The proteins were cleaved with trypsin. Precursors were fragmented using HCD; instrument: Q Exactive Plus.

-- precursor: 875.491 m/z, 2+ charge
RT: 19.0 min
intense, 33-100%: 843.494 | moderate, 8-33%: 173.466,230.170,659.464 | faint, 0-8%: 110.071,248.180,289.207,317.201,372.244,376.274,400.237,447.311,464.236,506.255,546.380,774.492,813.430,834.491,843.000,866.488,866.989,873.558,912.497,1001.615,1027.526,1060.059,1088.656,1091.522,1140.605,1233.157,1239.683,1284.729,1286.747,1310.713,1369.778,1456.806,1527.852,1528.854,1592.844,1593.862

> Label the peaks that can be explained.
mz,ion
376.274,y1
447.311,y2
546.380,y3
659.464,y4
774.492,y5
873.558,y6
1001.615,y8
1088.656,y9
1286.747,y11
317.201,b1
464.236,b2
1091.522,b9
1369.778,y12-CH4SO
400.237,b2-CH4SO
813.430,b7-CH4SO
912.497,b8-CH4SO
1027.526,b9-CH4SO
1140.605,b10-CH4SO
1310.713,b12-CH4SO
289.207,a1
843.494,p-CH4SO^2
866.488,p-H2O^2
230.170,intact tag
866.989,p-H2O^2 13C

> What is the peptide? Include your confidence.
(+229.16)-SM(+15.99)PTSGAVDLVAK(+229.16)
Assignment confidence: 0.99

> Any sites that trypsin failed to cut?
No site was missed.

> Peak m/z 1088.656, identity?
The signal at m/z 1088.656 is annotated y9: the last 9 residues (SGAVDLVAK), charge 1+.

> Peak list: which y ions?
y1, y2, y3, y4, y5, y6, y8, y9 and y11.